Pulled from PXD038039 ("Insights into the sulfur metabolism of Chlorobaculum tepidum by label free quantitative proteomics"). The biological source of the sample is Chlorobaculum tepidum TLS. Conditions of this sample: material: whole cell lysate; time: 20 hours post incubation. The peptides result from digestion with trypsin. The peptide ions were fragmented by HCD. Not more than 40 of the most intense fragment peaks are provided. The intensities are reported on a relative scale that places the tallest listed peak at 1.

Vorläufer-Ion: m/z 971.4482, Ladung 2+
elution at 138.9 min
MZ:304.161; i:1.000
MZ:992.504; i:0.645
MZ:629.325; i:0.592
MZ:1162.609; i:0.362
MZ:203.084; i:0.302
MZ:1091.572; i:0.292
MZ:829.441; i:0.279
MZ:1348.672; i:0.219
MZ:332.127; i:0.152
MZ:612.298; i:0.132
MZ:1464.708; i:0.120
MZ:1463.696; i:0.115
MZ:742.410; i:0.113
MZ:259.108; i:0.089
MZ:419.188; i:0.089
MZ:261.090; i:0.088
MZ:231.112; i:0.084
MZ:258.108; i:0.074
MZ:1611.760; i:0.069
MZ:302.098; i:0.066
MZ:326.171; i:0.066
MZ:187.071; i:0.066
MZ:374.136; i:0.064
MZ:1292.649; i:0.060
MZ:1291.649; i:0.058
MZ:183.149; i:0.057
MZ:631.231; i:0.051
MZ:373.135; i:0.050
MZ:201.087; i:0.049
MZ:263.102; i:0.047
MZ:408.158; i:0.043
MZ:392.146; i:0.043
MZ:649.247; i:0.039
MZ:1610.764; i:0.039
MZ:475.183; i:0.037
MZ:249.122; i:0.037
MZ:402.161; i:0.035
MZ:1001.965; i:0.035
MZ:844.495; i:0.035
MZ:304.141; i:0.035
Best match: AMEFDGEAVYSLPIDER
Posterior probability: 99%
PTMs: none
Calculated monoisotopic mass: 1940.8826 Da
Intensity explained: 91%
Taxon: Chlorobaculum tepidum
Neutral mass: 1940.882 Da
Peak annotations:
  304.161 y2+
  419.188 y3+
  629.325 y5+
  742.410 y6+
  829.441 y7+
  992.504 y8+
  1091.572 y9+
  1162.609 y10+
  1291.649 y11+
  1348.672 y12+
  1463.696 y13+
  1610.764 y14+
  203.084 b2+
  332.127 b3+
  402.161 y3-NH3+
  612.298 y5-NH3+
  187.071 internal-GE
  201.087 internal-EA
  258.108 internal-GEA
  261.090 internal-ME
  263.102 internal-FD
  302.098 internal-DGE
  326.171 internal-PID
  373.135 internal-DGEA
  374.136 internal-EFD-H2O
  392.146 internal-EFD
  408.158 internal-MEF
  1292.649 y11+ iso1
  1464.708 y13+ iso1
  1611.760 y14+ iso1